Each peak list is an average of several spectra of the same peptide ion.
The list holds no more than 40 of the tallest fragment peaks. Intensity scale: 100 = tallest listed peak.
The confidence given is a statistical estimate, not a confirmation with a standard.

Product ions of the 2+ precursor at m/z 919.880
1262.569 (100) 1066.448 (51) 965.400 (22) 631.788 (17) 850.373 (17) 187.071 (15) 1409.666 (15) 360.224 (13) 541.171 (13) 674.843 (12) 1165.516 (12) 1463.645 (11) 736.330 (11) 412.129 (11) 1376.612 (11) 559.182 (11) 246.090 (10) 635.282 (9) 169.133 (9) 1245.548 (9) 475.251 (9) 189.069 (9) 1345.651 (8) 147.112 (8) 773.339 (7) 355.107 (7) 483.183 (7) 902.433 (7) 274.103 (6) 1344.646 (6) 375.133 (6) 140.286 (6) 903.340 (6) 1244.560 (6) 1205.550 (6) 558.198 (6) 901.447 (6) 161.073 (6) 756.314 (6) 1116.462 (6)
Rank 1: GMGESNPVTGNTC(cm)DNVK(cm) (0.60)
Assignments:
1262.569 (100)(?) 1066.448 (51)(?) 965.400 (22)(?) 631.788 (17)(?) 850.373 (17)(?) 187.071 (15)(?) 1409.666 (15)(?) 360.224 (13)(?) 541.171 (13)(?) 674.843 (12)(?) 1165.516 (12)(?) 1463.645 (11)(?) 736.330 (11)(?) 412.129 (11)(?) 1376.612 (11)(?) 559.182 (11)(b(6)-NH3) 246.090 (10)(b(3)) 635.282 (9)(?) 169.133 (9)(?) 1245.548 (9)(y(11)-H2O) 475.251 (9)(?) 189.069 (9)(b(2)) 1345.651 (8)(?) 147.112 (8)(?) 773.339 (7)(?) 355.107 (7)(?) 483.183 (7)(?) 902.433 (7)(?) 274.103 (6)(?) 1344.646 (6)(?) 375.133 (6)(b(4)) 140.286 (6)(?) 903.340 (6)(?) 1244.560 (6)(?) 1205.550 (6)(?) 558.198 (6)(b(6)-H2O) 901.447 (6)(?) 161.073 (6)(a(2)) 756.314 (6)(?) 1116.462 (6)(?)

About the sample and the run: Sample organism: Escherichia coli. The spectra were recorded with HCD fragmentation.